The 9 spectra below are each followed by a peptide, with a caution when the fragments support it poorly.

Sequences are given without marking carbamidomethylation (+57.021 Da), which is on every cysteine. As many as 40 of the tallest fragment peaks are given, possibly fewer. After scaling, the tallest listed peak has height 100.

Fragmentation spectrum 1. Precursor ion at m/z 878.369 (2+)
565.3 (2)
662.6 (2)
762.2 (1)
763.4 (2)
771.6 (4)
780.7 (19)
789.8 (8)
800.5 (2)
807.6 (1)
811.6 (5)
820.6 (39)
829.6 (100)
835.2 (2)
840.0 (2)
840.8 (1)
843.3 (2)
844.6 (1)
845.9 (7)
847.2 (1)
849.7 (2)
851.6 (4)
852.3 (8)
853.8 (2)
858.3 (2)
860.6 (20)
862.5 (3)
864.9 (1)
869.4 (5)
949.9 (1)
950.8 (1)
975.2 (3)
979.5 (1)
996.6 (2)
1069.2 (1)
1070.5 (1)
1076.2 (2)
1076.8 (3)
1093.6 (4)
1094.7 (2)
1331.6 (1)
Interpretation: S[Phospho]RTAS[Phospho]GSSVTSLEGTR (55%) / SRT[Phospho]AS[Phospho]GSSVTSLEGTR (20%) / S[Phospho]RT[Phospho]ASGSSVTSLEGTR (5%)
Peak assignments (top candidate):
565.3 (2) b_5-H3PO4
662.6 (2) n/a
762.2 (1) n/a
763.4 (2) n/a
771.6 (4) n/a
780.7 (19) n/a
789.8 (8) n/a
800.5 (2) n/a
807.6 (1) n/a
811.6 (5) n/a
820.6 (39) n/a
829.6 (100) p-H3PO4++
835.2 (2) n/a
840.0 (2) n/a
840.8 (1) n/a
843.3 (2) n/a
844.6 (1) n/a
845.9 (7) n/a
847.2 (1) n/a
849.7 (2) n/a
851.6 (4) n/a
852.3 (8) n/a
853.8 (2) n/a
858.3 (2) n/a
860.6 (20) n/a
862.5 (3) y_8
864.9 (1) n/a
869.4 (5) p-H2O++
949.9 (1) n/a
950.8 (1) n/a
975.2 (3) b_9-H2O
979.5 (1) n/a
996.6 (2) b_10-H3PO4
1069.2 (1) n/a
1070.5 (1) n/a
1076.2 (2) n/a
1076.8 (3) n/a
1093.6 (4) y_11
1094.7 (2) y_11 isotope
1331.6 (1) n/a

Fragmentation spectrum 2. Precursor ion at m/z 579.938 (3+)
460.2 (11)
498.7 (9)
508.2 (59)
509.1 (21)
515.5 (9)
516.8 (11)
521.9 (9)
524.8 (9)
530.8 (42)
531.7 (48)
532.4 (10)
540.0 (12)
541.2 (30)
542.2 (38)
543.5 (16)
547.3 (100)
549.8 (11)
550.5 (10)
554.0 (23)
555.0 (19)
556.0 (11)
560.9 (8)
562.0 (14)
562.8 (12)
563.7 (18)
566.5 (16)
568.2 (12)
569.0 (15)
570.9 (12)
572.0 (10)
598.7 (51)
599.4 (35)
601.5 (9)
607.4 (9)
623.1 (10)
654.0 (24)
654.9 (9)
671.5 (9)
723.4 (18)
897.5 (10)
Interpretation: VQGTGVT[Phospho]PPPT[Phospho]PLGTR (70%) / VQGTGVT[Phospho]PPPTPLGT[Phospho]R (15%)
Peak assignments (top candidate):
460.2 (11) n/a
498.7 (9) n/a
508.2 (59) n/a
509.1 (21) n/a
515.5 (9) n/a
516.8 (11) n/a
521.9 (9) n/a
524.8 (9) n/a
530.8 (42) n/a
531.7 (48) n/a
532.4 (10) n/a
540.0 (12) n/a
541.2 (30) n/a
542.2 (38) b_6
543.5 (16) y_5
547.3 (100) p-H3PO4+++
549.8 (11) n/a
550.5 (10) n/a
554.0 (23) n/a
555.0 (19) n/a
556.0 (11) n/a
560.9 (8) n/a
562.0 (14) n/a
562.8 (12) n/a
563.7 (18) n/a
566.5 (16) n/a
568.2 (12) n/a
569.0 (15) n/a
570.9 (12) n/a
572.0 (10) n/a
598.7 (51) y_10++ or b_11++
599.4 (35) n/a
601.5 (9) n/a
607.4 (9) n/a
623.1 (10) n/a
654.0 (24) n/a
654.9 (9) n/a
671.5 (9) n/a
723.4 (18) b_7 or y_7-H3PO4
897.5 (10) n/a

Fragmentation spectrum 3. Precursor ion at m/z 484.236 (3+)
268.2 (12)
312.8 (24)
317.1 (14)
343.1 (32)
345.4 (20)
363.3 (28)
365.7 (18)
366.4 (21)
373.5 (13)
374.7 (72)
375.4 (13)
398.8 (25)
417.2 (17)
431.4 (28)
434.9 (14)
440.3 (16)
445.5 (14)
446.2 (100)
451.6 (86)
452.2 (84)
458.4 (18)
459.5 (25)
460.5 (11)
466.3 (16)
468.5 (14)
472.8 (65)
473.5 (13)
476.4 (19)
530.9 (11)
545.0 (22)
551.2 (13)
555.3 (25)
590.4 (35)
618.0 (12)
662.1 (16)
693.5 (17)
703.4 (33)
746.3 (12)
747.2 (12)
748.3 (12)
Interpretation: KSHS[Phospho]LDLNISEK (55%) / KS[Phospho]HSLDLNISEK (40%)
Peak assignments (top candidate):
268.2 (12) n/a
312.8 (24) n/a
317.1 (14) n/a
343.1 (32) n/a
345.4 (20) n/a
363.3 (28) y_3
365.7 (18) n/a
366.4 (21) n/a
373.5 (13) n/a
374.7 (72) b_6++
375.4 (13) n/a
398.8 (25) n/a
417.2 (17) n/a
431.4 (28) b_7++
434.9 (14) n/a
440.3 (16) n/a
445.5 (14) n/a
446.2 (100) n/a
451.6 (86) p-H3PO4+++
452.2 (84) n/a
458.4 (18) n/a
459.5 (25) n/a
460.5 (11) n/a
466.3 (16) y_8++
468.5 (14) n/a
472.8 (65) n/a
473.5 (13) n/a
476.4 (19) y_4
530.9 (11) n/a
545.0 (22) b_9++
551.2 (13) n/a
555.3 (25) n/a
590.4 (35) y_5
618.0 (12) n/a
662.1 (16) y_11++
693.5 (17) n/a
703.4 (33) y_6
746.3 (12) n/a
747.2 (12) n/a
748.3 (12) n/a

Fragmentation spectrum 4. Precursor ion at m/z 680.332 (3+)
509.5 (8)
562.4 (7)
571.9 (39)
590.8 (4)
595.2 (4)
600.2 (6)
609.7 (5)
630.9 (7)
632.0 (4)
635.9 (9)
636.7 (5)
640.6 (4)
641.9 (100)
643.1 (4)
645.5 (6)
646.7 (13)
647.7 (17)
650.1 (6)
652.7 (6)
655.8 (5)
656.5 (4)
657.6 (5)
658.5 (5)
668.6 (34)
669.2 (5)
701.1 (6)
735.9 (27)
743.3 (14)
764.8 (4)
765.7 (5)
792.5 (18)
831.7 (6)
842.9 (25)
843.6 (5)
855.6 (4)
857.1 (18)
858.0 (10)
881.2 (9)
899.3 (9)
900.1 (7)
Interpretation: QLLTLS[Phospho]NELSQARDENK (55%) / QLLTLSNELS[Phospho]QARDENK (30%)
Peak assignments (top candidate):
509.5 (8) n/a
562.4 (7) n/a
571.9 (39) n/a
590.8 (4) n/a
595.2 (4) n/a
600.2 (6) n/a
609.7 (5) n/a
630.9 (7) n/a
632.0 (4) n/a
635.9 (9) n/a
636.7 (5) n/a
640.6 (4) n/a
641.9 (100) n/a
643.1 (4) n/a
645.5 (6) n/a
646.7 (13) n/a
647.7 (17) p-H3PO4+++
650.1 (6) n/a
652.7 (6) n/a
655.8 (5) n/a
656.5 (4) n/a
657.6 (5) n/a
658.5 (5) n/a
668.6 (34) n/a
669.2 (5) n/a
701.1 (6) n/a
735.9 (27) y_12++
743.3 (14) y_13-H3PO4++
764.8 (4) n/a
765.7 (5) n/a
792.5 (18) y_13++
831.7 (6) n/a
842.9 (25) y_14++
843.6 (5) n/a
855.6 (4) n/a
857.1 (18) n/a
858.0 (10) n/a
881.2 (9) n/a
899.3 (9) y_15++
900.1 (7) n/a

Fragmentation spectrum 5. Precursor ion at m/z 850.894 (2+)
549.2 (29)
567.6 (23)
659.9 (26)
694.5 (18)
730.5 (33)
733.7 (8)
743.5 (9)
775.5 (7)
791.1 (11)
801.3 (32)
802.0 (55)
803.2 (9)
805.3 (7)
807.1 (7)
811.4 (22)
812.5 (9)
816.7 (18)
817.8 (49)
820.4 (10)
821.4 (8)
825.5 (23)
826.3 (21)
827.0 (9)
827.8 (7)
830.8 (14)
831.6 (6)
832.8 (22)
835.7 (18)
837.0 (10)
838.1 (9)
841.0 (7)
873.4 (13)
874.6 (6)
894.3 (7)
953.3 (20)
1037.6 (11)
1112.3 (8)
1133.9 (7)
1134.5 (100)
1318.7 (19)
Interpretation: SQS[Phospho]PSPPPLPEDLEK (85%)
Monoisotopic mass: 1699.7706 Da
Peak assignments:
549.2 (29) b_5-H2O
567.6 (23) n/a
659.9 (26) y_12++
694.5 (18) y_13-H3PO4++
730.5 (33) y_6
733.7 (8) n/a
743.5 (9) y_13++
775.5 (7) n/a
791.1 (11) n/a
801.3 (32) n/a
802.0 (55) p-H3PO4++
803.2 (9) n/a
805.3 (7) n/a
807.1 (7) n/a
811.4 (22) n/a
812.5 (9) n/a
816.7 (18) n/a
817.8 (49) n/a
820.4 (10) n/a
821.4 (8) n/a
825.5 (23) y_7-H2O
826.3 (21) n/a
827.0 (9) n/a
827.8 (7) n/a
830.8 (14) n/a
831.6 (6) n/a
832.8 (22) n/a
835.7 (18) n/a
837.0 (10) n/a
838.1 (9) n/a
841.0 (7) n/a
873.4 (13) b_9-H3PO4
874.6 (6) n/a
894.3 (7) n/a
953.3 (20) n/a
1037.6 (11) y_9
1112.3 (8) n/a
1133.9 (7) n/a
1134.5 (100) y_10
1318.7 (19) y_12

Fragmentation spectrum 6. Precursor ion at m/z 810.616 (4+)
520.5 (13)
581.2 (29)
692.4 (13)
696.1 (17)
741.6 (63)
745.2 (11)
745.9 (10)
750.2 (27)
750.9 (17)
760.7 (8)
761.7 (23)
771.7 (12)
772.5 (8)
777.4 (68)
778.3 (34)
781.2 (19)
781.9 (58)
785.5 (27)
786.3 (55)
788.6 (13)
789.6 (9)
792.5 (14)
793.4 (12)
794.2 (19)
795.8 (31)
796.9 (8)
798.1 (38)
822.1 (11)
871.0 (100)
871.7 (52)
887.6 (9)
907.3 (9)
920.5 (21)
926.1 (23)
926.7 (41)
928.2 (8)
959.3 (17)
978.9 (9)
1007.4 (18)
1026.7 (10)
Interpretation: YGGSVGSRSS[Phospho]PPATDPGPVPSS[Phospho]PSQEPPTKR (30%) / YGGS[Phospho]VGSRSSPPATDPGPVPSS[Phospho]PSQEPPTKR (10%) / YGGSVGSRS[Phospho]SPPATDPGPVPSS[Phospho]PSQEPPTKR (10%) / YGGSVGSRSS[Phospho]PPATDPGPVPS[Phospho]SPSQEPPTKR (10%)
Peak assignments (top candidate):
520.5 (13) n/a
581.2 (29) y_16+++ or y_5-NH3
692.4 (13) n/a
696.1 (17) n/a
741.6 (63) y_21+++ or b_15-H2O++
745.2 (11) n/a
745.9 (10) n/a
750.2 (27) b_16-H3PO4++ or b_15++
750.9 (17) n/a
760.7 (8) n/a
761.7 (23) n/a
771.7 (12) n/a
772.5 (8) n/a
777.4 (68) n/a
778.3 (34) n/a
781.2 (19) n/a
781.9 (58) n/a
785.5 (27) n/a
786.3 (55) p-H3PO4++++
788.6 (13) n/a
789.6 (9) n/a
792.5 (14) n/a
793.4 (12) n/a
794.2 (19) n/a
795.8 (31) n/a
796.9 (8) n/a
798.1 (38) n/a
822.1 (11) y_16-H3PO4++ or y_15++
871.0 (100) y_16++
871.7 (52) n/a
887.6 (9) n/a
907.3 (9) y_25+++
920.5 (21) n/a
926.1 (23) n/a
926.7 (41) n/a
928.2 (8) n/a
959.3 (17) y_27+++
978.9 (9) y_18++
1007.4 (18) y_29+++
1026.7 (10) n/a

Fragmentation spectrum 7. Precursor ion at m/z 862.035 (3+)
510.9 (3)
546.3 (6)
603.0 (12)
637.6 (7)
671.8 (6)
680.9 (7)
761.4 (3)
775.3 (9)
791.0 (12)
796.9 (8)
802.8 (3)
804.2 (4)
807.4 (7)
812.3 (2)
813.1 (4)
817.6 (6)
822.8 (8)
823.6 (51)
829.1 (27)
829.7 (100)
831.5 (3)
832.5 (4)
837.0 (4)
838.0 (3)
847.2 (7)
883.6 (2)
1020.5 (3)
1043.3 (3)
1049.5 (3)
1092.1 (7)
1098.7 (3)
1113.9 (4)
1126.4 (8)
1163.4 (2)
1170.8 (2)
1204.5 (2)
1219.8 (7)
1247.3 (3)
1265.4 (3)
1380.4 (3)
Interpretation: [Acetyl]-MEVPRLDHALSS[Phospho]PSS[Phospho]PCEEIK (55%) / [Acetyl]-MEVPRLDHALS[Phospho]SPSS[Phospho]PCEEIK (15%) / [Acetyl]-MEVPRLDHALSS[Phospho]PS[Phospho]SPCEEIK (15%) / [Acetyl]-MEVPRLDHALS[Phospho]SPS[Phospho]SPCEEIK (5%)
Peak assignments (top candidate):
510.9 (3) b_8++
546.3 (6) b_9++
603.0 (12) b_10++
637.6 (7) n/a
671.8 (6) n/a
680.9 (7) b_12-H3PO4++
761.4 (3) n/a
775.3 (9) y_6
791.0 (12) n/a
796.9 (8) n/a
802.8 (3) n/a
804.2 (4) n/a
807.4 (7) n/a
812.3 (2) n/a
813.1 (4) n/a
817.6 (6) n/a
822.8 (8) n/a
823.6 (51) n/a
829.1 (27) n/a
829.7 (100) p-H3PO4+++
831.5 (3) n/a
832.5 (4) n/a
837.0 (4) n/a
838.0 (3) n/a
847.2 (7) n/a
883.6 (2) n/a
1020.5 (3) b_8
1043.3 (3) n/a
1049.5 (3) b_18-H3PO4++
1092.1 (7) y_18++
1098.7 (3) b_18++
1113.9 (4) b_19-H3PO4++
1126.4 (8) y_9
1163.4 (2) n/a
1170.8 (2) b_20-H3PO4++
1204.5 (2) b_10
1219.8 (7) n/a
1247.3 (3) n/a
1265.4 (3) n/a
1380.4 (3) y_11

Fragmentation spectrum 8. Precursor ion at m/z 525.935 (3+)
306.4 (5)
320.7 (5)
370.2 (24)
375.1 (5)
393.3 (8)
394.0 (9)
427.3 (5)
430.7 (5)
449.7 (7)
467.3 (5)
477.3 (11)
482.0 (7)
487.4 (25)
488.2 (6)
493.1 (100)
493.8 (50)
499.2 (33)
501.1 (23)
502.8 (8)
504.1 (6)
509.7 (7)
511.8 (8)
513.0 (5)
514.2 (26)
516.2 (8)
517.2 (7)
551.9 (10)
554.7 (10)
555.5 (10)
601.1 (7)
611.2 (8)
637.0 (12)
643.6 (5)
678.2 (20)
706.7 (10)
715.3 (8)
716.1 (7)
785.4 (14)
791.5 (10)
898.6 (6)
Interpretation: RSGS[Phospho]PLLSSHVLDK (85%) / RS[Phospho]GSPLLSSHVLDK (15%)
Monoisotopic mass: 1574.7818 Da
Peak assignments (top candidate):
306.4 (5) y_5++
320.7 (5) n/a
370.2 (24) b_4-H3PO4 or y_10+++
375.1 (5) y_3
393.3 (8) y_7++
394.0 (9) n/a
427.3 (5) n/a
430.7 (5) n/a
449.7 (7) y_8++
467.3 (5) b_5-H3PO4
477.3 (11) b_13+++
482.0 (7) n/a
487.4 (25) n/a
488.2 (6) n/a
493.1 (100) p-H3PO4+++
493.8 (50) n/a
499.2 (33) n/a
501.1 (23) n/a
502.8 (8) b_10-H3PO4++
504.1 (6) n/a
509.7 (7) n/a
511.8 (8) n/a
513.0 (5) n/a
514.2 (26) n/a
516.2 (8) n/a
517.2 (7) n/a
551.9 (10) b_10++
554.7 (10) y_10++
555.5 (10) n/a
601.1 (7) n/a
611.2 (8) y_5
637.0 (12) n/a
643.6 (5) n/a
678.2 (20) b_6
706.7 (10) b_13-H2O++ or b_13-NH3++
715.3 (8) b_13++
716.1 (7) n/a
785.4 (14) y_7
791.5 (10) b_7
898.6 (6) y_8

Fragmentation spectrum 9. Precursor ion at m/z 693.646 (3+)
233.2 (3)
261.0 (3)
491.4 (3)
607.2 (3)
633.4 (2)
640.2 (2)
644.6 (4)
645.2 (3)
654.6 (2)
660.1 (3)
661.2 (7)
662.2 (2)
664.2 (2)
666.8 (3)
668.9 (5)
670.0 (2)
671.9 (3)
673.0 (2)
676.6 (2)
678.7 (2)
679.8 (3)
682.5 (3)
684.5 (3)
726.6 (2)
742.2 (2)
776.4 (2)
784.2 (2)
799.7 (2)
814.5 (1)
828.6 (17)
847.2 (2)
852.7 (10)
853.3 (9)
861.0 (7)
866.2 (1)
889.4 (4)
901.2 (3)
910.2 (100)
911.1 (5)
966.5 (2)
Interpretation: FLYGDEEEDIKSES[Phospho]PLK (85%) / FLYGDEEEDIKS[Phospho]ESPLK (15%)
Monoisotopic mass: 2077.9133 Da
Peak assignments (top candidate):
233.2 (3) a_2
261.0 (3) b_2
491.4 (3) y_8++
607.2 (3) n/a
633.4 (2) n/a
640.2 (2) n/a
644.6 (4) n/a
645.2 (3) n/a
654.6 (2) n/a
660.1 (3) n/a
661.2 (7) n/a
662.2 (2) n/a
664.2 (2) n/a
666.8 (3) n/a
668.9 (5) y_11-H2O++
670.0 (2) n/a
671.9 (3) n/a
673.0 (2) n/a
676.6 (2) n/a
678.7 (2) n/a
679.8 (3) n/a
682.5 (3) n/a
684.5 (3) n/a
726.6 (2) n/a
742.2 (2) n/a
776.4 (2) n/a
784.2 (2) n/a
799.7 (2) n/a
814.5 (1) n/a
828.6 (17) y_14++
847.2 (2) n/a
852.7 (10) b_14-H2O++
853.3 (9) n/a
861.0 (7) y_15-H3PO4++
866.2 (1) n/a
889.4 (4) n/a
901.2 (3) n/a
910.2 (100) y_15++
911.1 (5) n/a
966.5 (2) n/a

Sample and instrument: Organism: Mus musculus. Proteins extracted from secondary neurospheres, digested, phosphopeptides enriched by HAMMOC (hydroxy acid-modified metal oxide chromatography), label-free nanoLC-MS/MS on LTQ Orbitrap, Mascot search, phosphopeptide peak areas clustered. Digestion was done with trypsin. Measured on LTQ Orbitrap. Fragments were measured at unit resolution, so match them within 0.5 m/z.